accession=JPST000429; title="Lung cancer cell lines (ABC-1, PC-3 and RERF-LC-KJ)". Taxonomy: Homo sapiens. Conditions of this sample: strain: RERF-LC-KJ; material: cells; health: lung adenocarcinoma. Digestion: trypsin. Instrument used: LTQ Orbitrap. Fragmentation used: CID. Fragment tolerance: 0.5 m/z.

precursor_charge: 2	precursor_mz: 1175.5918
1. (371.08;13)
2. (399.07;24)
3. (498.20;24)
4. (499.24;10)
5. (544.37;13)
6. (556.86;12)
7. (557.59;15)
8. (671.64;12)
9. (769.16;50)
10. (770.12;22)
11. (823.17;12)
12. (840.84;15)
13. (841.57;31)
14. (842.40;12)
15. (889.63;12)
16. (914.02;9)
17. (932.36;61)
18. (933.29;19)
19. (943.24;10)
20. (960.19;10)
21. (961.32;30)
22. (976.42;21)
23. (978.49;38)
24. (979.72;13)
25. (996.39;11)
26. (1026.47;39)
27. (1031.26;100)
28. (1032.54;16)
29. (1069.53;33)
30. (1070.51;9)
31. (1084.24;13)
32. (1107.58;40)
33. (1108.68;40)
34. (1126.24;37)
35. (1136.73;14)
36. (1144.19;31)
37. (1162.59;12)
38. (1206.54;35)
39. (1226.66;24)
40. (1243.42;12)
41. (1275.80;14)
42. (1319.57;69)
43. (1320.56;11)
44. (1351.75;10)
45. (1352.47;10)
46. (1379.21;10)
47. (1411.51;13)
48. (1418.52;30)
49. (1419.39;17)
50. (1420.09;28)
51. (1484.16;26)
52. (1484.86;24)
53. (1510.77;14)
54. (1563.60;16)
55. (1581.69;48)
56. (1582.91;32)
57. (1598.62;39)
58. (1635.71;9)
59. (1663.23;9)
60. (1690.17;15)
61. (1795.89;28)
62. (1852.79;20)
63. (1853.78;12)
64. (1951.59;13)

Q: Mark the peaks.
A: a(4) = 371.08; b(4) = 399.07; b(5) = 498.20; b(5) isotope = 499.24; b(8) = 769.16; b(8) isotope = 770.12; y(14)^2 = 840.84; y(7) = 841.57; y(7) isotope = 842.40; b(9) = 932.36; b(9) isotope = 933.29; y(8)-17 = 961.32; y(17)^2 = 976.42; y(8) = 978.49; y(18)^2 = 1026.47; b(10) = 1031.26; y(9) = 1107.58; y(10) = 1206.54; b(12) = 1243.42; y(11) = 1319.57; y(11) isotope = 1320.56; y(12) = 1418.52; y(12) isotope = 1419.39; y(13) = 1581.69; y(15) = 1795.89; y(16) = 1852.79; y(16) isotope = 1853.78

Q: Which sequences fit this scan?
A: [Acetyl]-AADVVGDVYVLVEHPFEYTGK (near certain)

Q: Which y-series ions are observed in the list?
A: y7, y8, y9, y10, y11, y12, y13, y14, y15, y16, y17 and y18.

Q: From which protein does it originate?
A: Rho GTPase-activating protein 27 (ARHGAP27, Q6ZUM4), residues 2 to 22.